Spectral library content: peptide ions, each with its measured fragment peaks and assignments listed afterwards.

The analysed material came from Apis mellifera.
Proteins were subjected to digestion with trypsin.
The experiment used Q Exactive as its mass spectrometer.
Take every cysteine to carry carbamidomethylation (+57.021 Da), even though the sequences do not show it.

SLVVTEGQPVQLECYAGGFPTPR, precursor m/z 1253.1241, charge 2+
115.647 1
138.055 2
173.129 11 a2
175.118 2 y1
197.128 2 int(PV)
201.123 23 b2
203.102 2 int(TE-CO)
213.088 1 int(TE-H2O)
231.097 6 int(TE)
244.167 2
255.171 2
272.170 6 y2
282.181 6 b3-H2O
288.120 1 int(TEG)
300.191 29 b3
301.154 1
305.146 2
312.155 3
315.132 2
325.188 6 int(QPV)
355.196 3
356.195 1 y3-NH3
362.063 1
381.252 2 b4-H2O
383.229 2
399.259 2 b4
413.204 1
416.177 5 int(TEGQ)
464.280 2
470.274 18 y4
482.296 3 b5-H2O
494.259 1
500.301 2 b5
512.274 7
515.243 2
530.278 2
611.341 2 b6-H2O
612.304 2
617.342 3 y5
674.361 3 y6
713.371 7 y7-H2O
731.377 14 y7
740.355 2
802.413 7 y8
828.411 4
941.502 4
965.479 4 y9
1082.518 2
1125.506 13 y10
1346.687 3
1367.634 11 y12
1477.698 3 y13-H2O
1478.668 3 y13-NH3
1495.677 21 y13
1675.781 2
1691.813 100 y15
1693.834 15
1875.911 7
1876.888 4 y17
2005.935 3 y18
2106.975 4 y19
Conf.: 99%